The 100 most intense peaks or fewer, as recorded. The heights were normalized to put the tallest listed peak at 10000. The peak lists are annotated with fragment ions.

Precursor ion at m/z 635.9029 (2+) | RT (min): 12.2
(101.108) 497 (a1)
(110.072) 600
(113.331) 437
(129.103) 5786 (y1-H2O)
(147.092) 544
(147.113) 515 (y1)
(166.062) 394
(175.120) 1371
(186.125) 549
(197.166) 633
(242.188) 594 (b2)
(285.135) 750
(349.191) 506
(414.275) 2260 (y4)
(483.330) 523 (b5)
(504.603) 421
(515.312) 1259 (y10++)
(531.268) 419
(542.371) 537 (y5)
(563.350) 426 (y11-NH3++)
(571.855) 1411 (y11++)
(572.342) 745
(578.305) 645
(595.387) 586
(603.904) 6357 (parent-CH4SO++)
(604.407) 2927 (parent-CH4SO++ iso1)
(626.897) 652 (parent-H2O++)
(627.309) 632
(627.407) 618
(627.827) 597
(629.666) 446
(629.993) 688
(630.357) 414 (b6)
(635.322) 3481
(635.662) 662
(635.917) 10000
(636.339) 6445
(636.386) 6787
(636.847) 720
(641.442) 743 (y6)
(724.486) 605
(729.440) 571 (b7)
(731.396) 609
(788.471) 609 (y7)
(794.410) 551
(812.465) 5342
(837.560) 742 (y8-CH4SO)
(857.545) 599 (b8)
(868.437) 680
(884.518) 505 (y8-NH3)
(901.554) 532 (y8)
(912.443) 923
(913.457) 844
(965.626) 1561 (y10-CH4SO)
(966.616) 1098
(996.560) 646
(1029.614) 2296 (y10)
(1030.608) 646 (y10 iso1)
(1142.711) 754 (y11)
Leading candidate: KLGALM[Oxidation]VKPGLK
P(correct): 99%
Calculated mass: 1269.7843 Da
Matched intensity: 40%
From protein: Phosphate acyltransferase (plsX, A0A8S0X0R7)
Residues: 257-268
Residues the ladder does not order: G3-A4, P9-L11

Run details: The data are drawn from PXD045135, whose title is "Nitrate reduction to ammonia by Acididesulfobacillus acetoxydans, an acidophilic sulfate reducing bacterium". Taxonomy: Acididesulfobacillus acetoxydans. The sample: strain: DSM 29876; material: cells; medium: anoxic basal medium with glycerol and yeast extract; time: mid-exponential phase; treatment: sulfate as electron acceptor (20 mM sulfate). Proteins were cut into peptides with trypsin. Spectra were acquired by HCD fragmentation; the instrument was Orbitrap Exploris 480.